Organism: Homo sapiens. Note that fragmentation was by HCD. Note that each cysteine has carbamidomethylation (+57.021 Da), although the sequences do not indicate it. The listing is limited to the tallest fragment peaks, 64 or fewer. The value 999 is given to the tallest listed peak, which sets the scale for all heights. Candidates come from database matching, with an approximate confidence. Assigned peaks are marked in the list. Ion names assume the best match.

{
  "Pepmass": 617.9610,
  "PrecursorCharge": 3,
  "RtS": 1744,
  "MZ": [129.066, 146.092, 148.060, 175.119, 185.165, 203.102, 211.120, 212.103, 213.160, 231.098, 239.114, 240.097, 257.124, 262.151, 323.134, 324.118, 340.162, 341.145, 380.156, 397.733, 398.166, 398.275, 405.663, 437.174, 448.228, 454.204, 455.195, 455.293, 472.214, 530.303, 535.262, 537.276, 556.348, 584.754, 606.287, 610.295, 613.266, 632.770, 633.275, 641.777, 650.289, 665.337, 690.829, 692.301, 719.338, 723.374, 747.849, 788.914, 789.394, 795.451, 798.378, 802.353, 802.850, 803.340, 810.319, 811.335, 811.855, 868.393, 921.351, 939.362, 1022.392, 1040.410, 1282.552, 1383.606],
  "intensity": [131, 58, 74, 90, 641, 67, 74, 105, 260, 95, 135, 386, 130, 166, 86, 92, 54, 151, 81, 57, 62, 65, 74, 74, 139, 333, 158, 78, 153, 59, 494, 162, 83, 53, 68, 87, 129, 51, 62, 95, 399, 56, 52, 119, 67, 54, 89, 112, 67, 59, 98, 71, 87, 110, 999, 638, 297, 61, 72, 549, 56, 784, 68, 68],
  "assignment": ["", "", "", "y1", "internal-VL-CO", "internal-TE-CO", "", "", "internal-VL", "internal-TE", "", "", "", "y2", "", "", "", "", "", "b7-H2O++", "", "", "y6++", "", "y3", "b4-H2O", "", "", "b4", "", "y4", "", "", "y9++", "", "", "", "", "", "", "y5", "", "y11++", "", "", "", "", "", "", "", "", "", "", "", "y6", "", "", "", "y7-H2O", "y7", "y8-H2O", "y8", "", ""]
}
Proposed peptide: EDARVLKTECDSWSR
Match probability: 0.99
PTMs: only the fixed ones | Theoretical neutral mass: 1850.8581 Da | Precursor mass error: +1.7 ppm | Bonds covered: 10 of 14 | Species: Homo sapiens | Residues the ladder does not order: E1-R4, V5-L6